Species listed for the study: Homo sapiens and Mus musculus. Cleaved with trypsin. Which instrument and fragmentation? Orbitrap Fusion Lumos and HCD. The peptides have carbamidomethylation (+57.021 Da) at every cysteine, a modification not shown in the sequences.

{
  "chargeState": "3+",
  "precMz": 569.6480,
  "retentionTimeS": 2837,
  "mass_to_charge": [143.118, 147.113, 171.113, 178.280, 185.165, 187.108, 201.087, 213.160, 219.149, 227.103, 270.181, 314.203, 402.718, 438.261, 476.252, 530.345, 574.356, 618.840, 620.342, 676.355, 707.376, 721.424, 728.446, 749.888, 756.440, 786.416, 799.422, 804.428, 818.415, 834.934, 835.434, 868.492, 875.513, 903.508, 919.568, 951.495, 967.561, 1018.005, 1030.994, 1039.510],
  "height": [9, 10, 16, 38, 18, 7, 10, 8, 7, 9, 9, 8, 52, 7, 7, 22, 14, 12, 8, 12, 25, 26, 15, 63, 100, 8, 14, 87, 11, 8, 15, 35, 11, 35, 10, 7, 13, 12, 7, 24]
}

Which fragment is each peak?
[(147.113, "y1 +K"), (620.342, "y5"), (707.376, "y6 +S"), (804.428, "y7 +P"), (402.718, "y7++"), (951.495, "y8 +F"), (476.252, "y8++"), (530.345, "b4"), (314.203, "b5++ +P"), (756.440, "b6 +E"), (903.508, "b7 +F"), (786.416, "y7-H2O"), (728.446, "a6"), (875.513, "a7"), (227.103, "internal PE")]

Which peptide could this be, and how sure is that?
LRFLPEFPSCSLLK
How sure: firm, 99%

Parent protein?
Leucine-rich repeat-containing protein 40 (LRRC40, Q9H9A6, Homo sapiens), residues 255 to 268.

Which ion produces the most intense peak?
The signal at m/z 756.440 is annotated b6: the first 6 residues (LRFLPE), charge 1+.

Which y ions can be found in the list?
y1, y5, y6, y7 and y8.

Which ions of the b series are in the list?
b4, b5, b6 and b7.